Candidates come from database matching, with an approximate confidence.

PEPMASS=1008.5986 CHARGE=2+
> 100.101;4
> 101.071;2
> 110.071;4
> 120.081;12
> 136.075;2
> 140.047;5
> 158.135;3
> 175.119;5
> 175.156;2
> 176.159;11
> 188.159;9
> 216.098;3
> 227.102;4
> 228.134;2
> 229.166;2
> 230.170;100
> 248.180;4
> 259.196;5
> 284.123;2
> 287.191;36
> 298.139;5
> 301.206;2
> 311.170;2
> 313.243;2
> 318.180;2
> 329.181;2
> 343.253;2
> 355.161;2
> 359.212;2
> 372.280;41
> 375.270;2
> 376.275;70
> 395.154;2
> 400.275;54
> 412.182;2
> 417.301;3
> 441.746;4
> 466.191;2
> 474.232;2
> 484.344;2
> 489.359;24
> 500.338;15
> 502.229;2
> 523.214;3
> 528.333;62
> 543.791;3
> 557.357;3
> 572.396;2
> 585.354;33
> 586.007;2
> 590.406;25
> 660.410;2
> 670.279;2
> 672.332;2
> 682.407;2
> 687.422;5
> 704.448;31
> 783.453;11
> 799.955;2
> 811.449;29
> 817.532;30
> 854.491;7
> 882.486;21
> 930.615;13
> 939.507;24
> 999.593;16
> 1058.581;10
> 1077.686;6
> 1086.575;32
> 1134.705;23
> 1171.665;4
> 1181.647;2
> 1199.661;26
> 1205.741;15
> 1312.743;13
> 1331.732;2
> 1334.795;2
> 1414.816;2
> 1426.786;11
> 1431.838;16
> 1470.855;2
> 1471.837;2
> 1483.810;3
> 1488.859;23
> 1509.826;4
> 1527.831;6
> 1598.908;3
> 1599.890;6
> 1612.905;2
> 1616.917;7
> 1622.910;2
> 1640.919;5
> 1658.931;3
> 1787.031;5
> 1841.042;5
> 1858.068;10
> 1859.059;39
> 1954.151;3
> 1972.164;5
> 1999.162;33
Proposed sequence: [+229.1629]-GIQGPEAGFILNTLK[+229.1629] - 0.99
Modifications: a TMT 6/10/11-plex tag on the N-terminus and a TMT 6/10/11-plex tag on K15
Molecular formula: C87[13C]8H156N20[15N]2O25
Explained intensity: 82%
Cleavages seen: 14 of 14
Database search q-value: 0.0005
Source protein: Carboxylic ester hydrolase (NEMVEDRAFT_v1g244109, A7SBE0)
Residues: 464-478
Marked peaks: Imm-Q at 101.071, Imm-F at 120.081, NT internal at 216.098, PE internal at 227.102, LN internal at 228.134, intact tag at 230.170, a1 at 259.196, GPE internal at 284.123, b1 at 287.191, PEA internal at 298.139, LNT-H2O internal at 311.170, GFI internal at 318.180, LNT internal at 329.181, GPEA internal at 355.161, a2 at 372.280, y1 at 376.275, b2 at 400.275, QGPE internal at 412.182, y2 at 489.359, a3 at 500.338, PEAGF internal at 502.229, b3 at 528.333, a4 at 557.357, y3-H2O at 572.396, b4 at 585.354, y3 at 590.406, b5 at 682.407, y4-NH3 at 687.422, y4 at 704.448, a6 at 783.453, y13-H2O²⁺ at 799.955, b6 at 811.449, y5 at 817.532, a7 at 854.491, b7 at 882.486, y6 at 930.615, b8 at 939.507, parent-H2O²⁺ at 999.593, a9 at 1058.581, y7 at 1077.686, b9 at 1086.575, y8 at 1134.705, a10 at 1171.665, b10-H2O at 1181.647, b10 at 1199.661, y9 at 1205.741, b11 at 1312.743, y10 at 1334.795, y11-NH3 at 1414.816, b12 at 1426.786, y11 at 1431.838, y12-H2O at 1470.855, y12-NH3 at 1471.837, y12 at 1488.859, b13-H2O at 1509.826, b13 at 1527.831, y13-H2O at 1598.908, y13-NH3 at 1599.890, y13 at 1616.917, b14-H2O at 1622.910, b14 at 1640.919

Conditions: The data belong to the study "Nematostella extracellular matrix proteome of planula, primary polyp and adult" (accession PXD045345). The analysed material came from Nematostella vectensis. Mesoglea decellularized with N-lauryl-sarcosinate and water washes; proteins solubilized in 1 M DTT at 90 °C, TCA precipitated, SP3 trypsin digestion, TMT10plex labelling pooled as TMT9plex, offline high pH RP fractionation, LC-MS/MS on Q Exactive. For digestion, trypsin was used. Instrument of acquisition: Q Exactive.